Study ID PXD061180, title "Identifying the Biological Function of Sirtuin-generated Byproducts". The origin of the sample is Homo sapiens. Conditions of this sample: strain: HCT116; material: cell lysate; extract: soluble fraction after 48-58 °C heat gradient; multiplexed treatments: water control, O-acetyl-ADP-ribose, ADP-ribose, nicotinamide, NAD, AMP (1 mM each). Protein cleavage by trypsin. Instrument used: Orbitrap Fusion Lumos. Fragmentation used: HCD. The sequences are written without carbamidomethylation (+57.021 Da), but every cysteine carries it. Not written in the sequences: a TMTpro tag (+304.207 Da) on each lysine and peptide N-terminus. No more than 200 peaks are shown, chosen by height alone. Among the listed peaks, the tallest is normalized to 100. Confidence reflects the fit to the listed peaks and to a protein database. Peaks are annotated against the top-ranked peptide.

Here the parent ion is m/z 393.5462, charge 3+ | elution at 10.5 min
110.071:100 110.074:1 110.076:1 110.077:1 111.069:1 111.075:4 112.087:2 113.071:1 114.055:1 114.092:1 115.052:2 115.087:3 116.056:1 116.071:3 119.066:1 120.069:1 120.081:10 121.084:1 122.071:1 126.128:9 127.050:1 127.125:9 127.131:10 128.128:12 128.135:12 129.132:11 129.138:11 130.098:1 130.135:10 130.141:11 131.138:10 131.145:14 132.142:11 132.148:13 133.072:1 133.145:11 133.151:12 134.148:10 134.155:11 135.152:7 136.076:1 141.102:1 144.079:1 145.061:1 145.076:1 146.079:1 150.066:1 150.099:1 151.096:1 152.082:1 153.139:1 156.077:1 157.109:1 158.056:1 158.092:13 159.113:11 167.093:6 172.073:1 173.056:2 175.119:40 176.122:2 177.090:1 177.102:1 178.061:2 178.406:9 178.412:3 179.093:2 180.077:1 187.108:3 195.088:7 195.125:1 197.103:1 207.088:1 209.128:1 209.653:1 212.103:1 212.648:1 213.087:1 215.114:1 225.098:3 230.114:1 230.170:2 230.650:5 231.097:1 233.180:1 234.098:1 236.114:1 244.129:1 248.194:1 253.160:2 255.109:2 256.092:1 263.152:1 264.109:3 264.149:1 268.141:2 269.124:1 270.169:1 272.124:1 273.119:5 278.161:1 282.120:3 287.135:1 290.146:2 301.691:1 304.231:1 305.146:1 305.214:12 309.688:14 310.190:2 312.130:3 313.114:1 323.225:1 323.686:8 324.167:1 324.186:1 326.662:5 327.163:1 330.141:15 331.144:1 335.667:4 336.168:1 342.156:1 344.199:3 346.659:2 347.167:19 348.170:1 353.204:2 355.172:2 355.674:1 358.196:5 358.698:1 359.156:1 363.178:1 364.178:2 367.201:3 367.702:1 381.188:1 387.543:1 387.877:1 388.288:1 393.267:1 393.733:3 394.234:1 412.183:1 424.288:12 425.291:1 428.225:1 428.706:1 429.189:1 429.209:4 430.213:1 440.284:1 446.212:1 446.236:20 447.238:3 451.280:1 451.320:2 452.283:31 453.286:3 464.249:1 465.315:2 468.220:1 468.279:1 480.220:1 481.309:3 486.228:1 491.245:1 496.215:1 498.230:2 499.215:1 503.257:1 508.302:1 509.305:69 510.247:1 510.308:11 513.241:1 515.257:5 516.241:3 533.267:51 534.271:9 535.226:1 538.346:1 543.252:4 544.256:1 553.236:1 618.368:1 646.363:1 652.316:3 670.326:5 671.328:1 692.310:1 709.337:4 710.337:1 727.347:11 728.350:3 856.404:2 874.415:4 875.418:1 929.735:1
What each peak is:
y1	175.119
y2	290.146
y3	347.167
y4	446.236
y5	533.267
y6	670.326
y6²⁺	335.667
y7	727.347
y7²⁺	364.178
b1	452.283
b2	509.305
b3	646.363
b3²⁺	323.686
b4²⁺	367.201
y1-H2O	157.109
y1-NH3	158.092
y2-NH3	273.119
y3-NH3	330.141
y4-H2O	428.225
y4-NH3	429.209
y5-H2O	515.257
y5-NH3	516.241
y6-H2O	652.316
y6-H2O²⁺	326.662
y7-H2O	709.337
y7-H2O²⁺	355.172
b4-H2O²⁺	358.196
a1	424.288
a2	481.309
a3	618.368
precursor-H2O³⁺	387.543
internal GD-CO	145.061
internal SV-CO	159.113
internal GH-CO	167.093
internal GD	173.056
internal SV	187.108
internal GH	195.088
internal HS-CO	197.103
internal HS-H2O	207.088
internal HS	225.098
internal SVG	244.129
internal GHS-H2O	264.109
internal VGD	272.124
internal GHS	282.120
internal HSV	324.167
internal SVGD	359.156
internal GHSV	381.188
H immonium	110.071
R-NH3 immonium	112.087
F immonium	120.081
whole tag	305.214
reporter	126.128
reporter	127.125
reporter	127.131
reporter	128.128
reporter	128.135
reporter	129.132
reporter	129.138
reporter	130.135
reporter	130.141
reporter	131.138
reporter	131.145
reporter	132.142
reporter	132.148
reporter	133.145
reporter	133.151
reporter	134.148
reporter	134.155
reporter	135.152
F immonium 13C	121.084
y1 13C	176.122
b3²⁺ 13C	324.186
y6-H2O²⁺ 13C	327.163
y3-NH3 13C	331.144
y6²⁺ 13C	336.168
y3 13C	348.170
y7-H2O²⁺ 13C	355.674
b4-H2O²⁺ 13C	358.698
b4²⁺ 13C	367.702
precursor-H2O³⁺ 13C	387.877
a1 13C	425.291
y4-NH3 13C	430.213
y4 13C	447.238
b1 13C	453.286
b2 13C	510.308
y5 13C	534.271
y6 13C	671.328
y7-H2O 13C	710.337
y7 13C	728.350
Best match: FGHSVGDR
Estimated confidence: 0.99
Molecular formula: C45[13C]7H80N14[15N]2O15
Calculated monoisotopic mass: 1177.6165 Da
Mass error: +0.3 ppm
Share of listed intensity explained: 83%
Bonds covered: 7 of 7
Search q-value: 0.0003
Protein: Inter-alpha-trypsin inhibitor heavy chain H4 (ITIH4, Q3T052)
Species: Bos taurus